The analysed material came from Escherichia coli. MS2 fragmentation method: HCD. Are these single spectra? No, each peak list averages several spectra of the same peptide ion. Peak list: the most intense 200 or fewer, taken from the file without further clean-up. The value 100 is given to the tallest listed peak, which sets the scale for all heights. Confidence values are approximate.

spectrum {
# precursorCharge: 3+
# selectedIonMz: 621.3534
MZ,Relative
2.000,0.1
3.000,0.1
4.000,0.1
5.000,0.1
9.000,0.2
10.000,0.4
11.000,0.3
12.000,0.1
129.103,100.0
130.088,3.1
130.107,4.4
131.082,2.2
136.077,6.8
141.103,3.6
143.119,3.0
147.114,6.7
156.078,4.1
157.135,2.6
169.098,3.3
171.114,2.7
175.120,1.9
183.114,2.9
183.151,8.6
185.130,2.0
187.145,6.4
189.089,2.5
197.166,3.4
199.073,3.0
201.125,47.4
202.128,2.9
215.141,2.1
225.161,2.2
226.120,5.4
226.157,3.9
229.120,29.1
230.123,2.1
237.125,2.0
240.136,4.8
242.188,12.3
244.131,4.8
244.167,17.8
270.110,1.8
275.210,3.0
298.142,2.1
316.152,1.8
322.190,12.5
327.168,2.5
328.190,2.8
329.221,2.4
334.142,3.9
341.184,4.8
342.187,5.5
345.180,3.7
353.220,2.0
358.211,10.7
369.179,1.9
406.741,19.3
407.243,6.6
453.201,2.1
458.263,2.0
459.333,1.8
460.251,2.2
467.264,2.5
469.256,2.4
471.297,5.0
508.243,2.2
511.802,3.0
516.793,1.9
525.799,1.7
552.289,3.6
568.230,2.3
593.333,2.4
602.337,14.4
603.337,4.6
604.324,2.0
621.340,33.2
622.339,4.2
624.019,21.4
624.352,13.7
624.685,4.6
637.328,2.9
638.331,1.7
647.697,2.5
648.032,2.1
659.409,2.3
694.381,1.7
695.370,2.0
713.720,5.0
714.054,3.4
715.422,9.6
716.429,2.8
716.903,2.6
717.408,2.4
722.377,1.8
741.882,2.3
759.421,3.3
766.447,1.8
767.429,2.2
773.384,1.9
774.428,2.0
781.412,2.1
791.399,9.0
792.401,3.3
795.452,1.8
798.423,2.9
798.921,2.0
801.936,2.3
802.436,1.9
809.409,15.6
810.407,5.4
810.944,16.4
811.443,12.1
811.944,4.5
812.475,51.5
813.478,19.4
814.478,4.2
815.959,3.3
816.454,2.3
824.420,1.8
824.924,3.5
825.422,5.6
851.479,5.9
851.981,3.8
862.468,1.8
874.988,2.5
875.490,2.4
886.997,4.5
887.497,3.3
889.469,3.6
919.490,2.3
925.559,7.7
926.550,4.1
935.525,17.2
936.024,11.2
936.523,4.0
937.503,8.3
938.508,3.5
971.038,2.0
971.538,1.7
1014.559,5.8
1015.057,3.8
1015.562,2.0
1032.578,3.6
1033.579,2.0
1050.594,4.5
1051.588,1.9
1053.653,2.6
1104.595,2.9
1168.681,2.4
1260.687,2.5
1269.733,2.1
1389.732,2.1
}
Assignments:
mz,ion
147.114,y1+ +K
244.167,y2+ +P
358.211,y3+ +N
471.297,y4+ +I
602.337,y5+ +M
715.422,y6+ +L
812.475,y7+ +P
406.741,y7++
925.559,y8+ +L
1053.653,y9+ +K
1168.681,y10+ +D
1269.733,y11+ +T
716.903,y12++ +Y
767.429,y13++ +T
810.944,y14++ +S
874.988,y15++ +K
242.188,b2+ +LK
329.221,b3+ +S
593.333,b5+ +TY
694.381,b6+ +T
809.409,b7+ +D
937.503,b8+ +K
469.256,b8++
1050.594,b9+ +L
525.799,b9++
129.103,y1-H2O+
130.088,y1-NH3+
226.157,y2-H2O+
341.184,y3-NH3+
795.452,y7-NH3+
801.936,y14-H2O++
225.161,b2-NH3+
791.399,b7-H2O+
919.490,b8-H2O+
460.251,b8-H2O++
1032.578,b9-H2O+
516.793,b9-H2O++
781.412,a7+
327.168,internal TDK-H2O
342.187,internal PLM
345.180,internal TDK
453.201,internal STYT
458.263,internal TDKL
508.243,internal YTDK
136.077,immonium Y
130.107,y1-H2O+ 13C
407.243,y7++ 13C
603.337,y5+ 13C
716.429,y6+ 13C
717.408,y12++ 13C
792.401,b7-H2O+ 13C
802.436,y14-H2O++ 13C
810.407,b7+ 13C
811.443,y14++ 13C
811.944,y14++ 13C2
813.478,y7+ 13C
814.478,y7+ 13C2
875.490,y15++ 13C
926.550,y8+ 13C
938.508,b8+ 13C
1033.579,b9-H2O+ 13C
1051.588,b9+ 13C
Likeliest peptide: LKSTYTDKLPLMINPK [99%]
Intensity explained: 53%; Backbone bonds with an ion: 15 of 15; Organism: Escherichia coli; Order not fixed by the main ion series: none